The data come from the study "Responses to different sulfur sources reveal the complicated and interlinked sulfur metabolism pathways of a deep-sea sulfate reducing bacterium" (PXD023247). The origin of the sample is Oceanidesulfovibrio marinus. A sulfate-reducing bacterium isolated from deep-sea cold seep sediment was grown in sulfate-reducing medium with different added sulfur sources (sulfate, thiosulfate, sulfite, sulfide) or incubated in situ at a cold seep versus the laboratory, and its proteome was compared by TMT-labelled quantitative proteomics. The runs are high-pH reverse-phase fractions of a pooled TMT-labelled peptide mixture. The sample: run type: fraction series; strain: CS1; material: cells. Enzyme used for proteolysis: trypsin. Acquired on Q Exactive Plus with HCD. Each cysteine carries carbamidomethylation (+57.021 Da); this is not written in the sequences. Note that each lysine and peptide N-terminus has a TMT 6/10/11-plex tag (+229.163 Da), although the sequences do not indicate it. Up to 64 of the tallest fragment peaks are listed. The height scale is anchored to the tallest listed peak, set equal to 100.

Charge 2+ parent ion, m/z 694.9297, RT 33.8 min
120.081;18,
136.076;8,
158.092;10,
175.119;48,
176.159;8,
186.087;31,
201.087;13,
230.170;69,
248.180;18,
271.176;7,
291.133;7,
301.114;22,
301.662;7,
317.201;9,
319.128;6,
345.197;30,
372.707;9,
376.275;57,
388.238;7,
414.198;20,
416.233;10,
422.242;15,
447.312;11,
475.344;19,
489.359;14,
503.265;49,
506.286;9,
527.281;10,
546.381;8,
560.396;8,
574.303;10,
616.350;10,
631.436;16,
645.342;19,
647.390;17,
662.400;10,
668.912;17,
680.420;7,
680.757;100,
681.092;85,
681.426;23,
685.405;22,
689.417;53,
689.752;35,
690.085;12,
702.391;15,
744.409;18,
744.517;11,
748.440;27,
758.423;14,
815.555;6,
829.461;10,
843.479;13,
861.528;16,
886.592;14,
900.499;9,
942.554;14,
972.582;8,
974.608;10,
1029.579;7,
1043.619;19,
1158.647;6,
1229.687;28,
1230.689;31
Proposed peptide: SADAAIAAIK [99%]
Calculated mass: 1387.8441 Da
Intensity explained: 25%
Backbone bonds with an ion: 9 of 9
Protein match: Molybdopterin synthase catalytic subunit (DQK91_15015, A0A6P1ZF45)
Protein positions: 2-11
Neutral mass: 1387.845 Da
Stretches of unproven order: none
Assignments:
376.275 → y1
489.359 → y2
560.396 → y3
631.436 → y4
744.517 → y5
815.555 → y6
886.592 → y7
317.201 → b1
388.238 → b2
503.265 → b3
574.303 → b4
645.342 → b5
758.423 → b6
829.461 → b7
900.499 → b8
230.170 → tag ion